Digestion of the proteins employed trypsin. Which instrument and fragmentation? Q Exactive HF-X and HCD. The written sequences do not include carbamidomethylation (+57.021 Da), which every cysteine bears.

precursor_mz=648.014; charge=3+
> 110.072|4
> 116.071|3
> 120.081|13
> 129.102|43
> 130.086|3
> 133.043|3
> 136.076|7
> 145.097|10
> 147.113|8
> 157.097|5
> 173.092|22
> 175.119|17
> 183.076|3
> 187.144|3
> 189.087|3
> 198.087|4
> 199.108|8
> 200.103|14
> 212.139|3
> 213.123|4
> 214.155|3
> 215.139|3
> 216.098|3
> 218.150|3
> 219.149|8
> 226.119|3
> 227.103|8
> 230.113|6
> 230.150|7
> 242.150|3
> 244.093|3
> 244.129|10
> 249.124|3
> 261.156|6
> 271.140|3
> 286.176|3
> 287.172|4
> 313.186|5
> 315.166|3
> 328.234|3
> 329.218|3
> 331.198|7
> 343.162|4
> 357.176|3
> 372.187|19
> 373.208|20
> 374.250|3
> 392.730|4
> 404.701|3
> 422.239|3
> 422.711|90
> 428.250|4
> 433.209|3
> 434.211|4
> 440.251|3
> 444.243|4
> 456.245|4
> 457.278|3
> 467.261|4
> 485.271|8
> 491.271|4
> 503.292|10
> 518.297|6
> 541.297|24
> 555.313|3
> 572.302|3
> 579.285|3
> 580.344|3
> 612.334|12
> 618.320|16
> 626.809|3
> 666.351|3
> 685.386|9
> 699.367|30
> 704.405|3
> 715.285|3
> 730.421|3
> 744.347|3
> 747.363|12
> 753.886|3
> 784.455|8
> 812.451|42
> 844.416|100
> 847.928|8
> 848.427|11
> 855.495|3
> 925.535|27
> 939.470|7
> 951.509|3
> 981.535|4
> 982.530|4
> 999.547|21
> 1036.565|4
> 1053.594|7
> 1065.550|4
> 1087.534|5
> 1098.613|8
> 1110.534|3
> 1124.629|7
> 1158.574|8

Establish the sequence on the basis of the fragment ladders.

Given a precursor m/z of 648.014 and a charge of 3+, the neutral mass equals 1941.020 Da.

y ladder, read from the C-terminal end, beginning with water plus a proton (19.018):
y1 175.119: +156.101 = R
y3 374.250: +199.131 = a gap, perhaps A + K
y4 503.292: +129.042 = E
y5 618.320: +115.028 = D
y6 747.363: +129.043 = E
y7 844.416: +97.053 = P
y? 1087.534: +243.118 = a gap, perhaps D + K, or G + W, or R + S
y? 1158.574: +71.040 = A
Gap between the last y ion and the whole peptide (MH+): 783.45 = a gap (residues unknown)

b ladder, read from the N-terminal end, beginning with a proton (1.007):
b2 230.150: +229.143 = a gap, perhaps K + T
b3 329.218: +99.068 = V
b4 444.243: +115.025 = D
b5 572.302: +128.059 = Q
b6 685.386: +113.084 = L/I
b7 784.455: +99.069 = V
b8 855.495: +71.040 = A
b10 999.547: +144.052 = a gap, perhaps G + S
b11 1098.613: +99.066 = V

That gives [gap 229.143]VDQLVA[gap 144.052]VPEDE[gap 199.131]R; these steps do not settle the rest. Any L could be I.

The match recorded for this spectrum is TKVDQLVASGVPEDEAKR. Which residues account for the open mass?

TK accounts for the 229.143 gap (calc. 229.143).
SG accounts for the 144.052 gap (calc. 144.053).
AK accounts for the 199.131 gap (calc. 199.132).
Total: 1941.017 Da calculated, 1941.020 Da from the precursor.

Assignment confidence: 0.99
Fragment annotation: 175.119 -> y(1); 374.250 -> y(3); 503.292 -> y(4); 618.320 -> y(5); 747.363 -> y(6); 844.416 -> y(7); 422.711 -> y(7)²⁺; 1087.534 -> y(10); 1158.574 -> y(11); 230.150 -> b(2); 329.218 -> b(3); 444.243 -> b(4); 572.302 -> b(5); 685.386 -> b(6); 784.455 -> b(7); 392.730 -> b(7)²⁺; 855.495 -> b(8); 428.250 -> b(8)²⁺; 999.547 -> b(10); 1098.613 -> b(11); 848.427 -> y(16)-NH3²⁺; 212.139 -> b(2)-H2O; 213.123 -> b(2)-NH3; 981.535 -> b(10)-H2O; 491.271 -> b(10)-H2O²⁺; 541.297 -> b(11)-NH3²⁺; 129.102 -> int(GV-CO); 157.097 -> int(GV); 198.087 -> int(ASG-H2O); 199.108 -> int(PE-CO); 214.155 -> int(QL-CO); 216.098 -> int(ASG); 227.103 -> int(PE); 242.150 -> int(QL); 244.093 -> int(DQ); 315.166 -> int(VASG); 343.162 -> int(VDQ); 357.176 -> int(DQL); 456.245 -> int(VDQL); 982.530 -> b(10)-H2O 13C
Likely interfering peptide: TAAQILSAPAPEK (2+, m/z 648.86): 147.113 -> y(1); 173.092 -> b(2); 244.129 -> b(3); 372.187 -> b(4); 373.208 -> y(3); 485.271 -> b(5); 612.334 -> y(6); 699.367 -> y(7); 812.451 -> y(8); 925.535 -> y(9); 1053.594 -> y(10); 1124.629 -> y(11)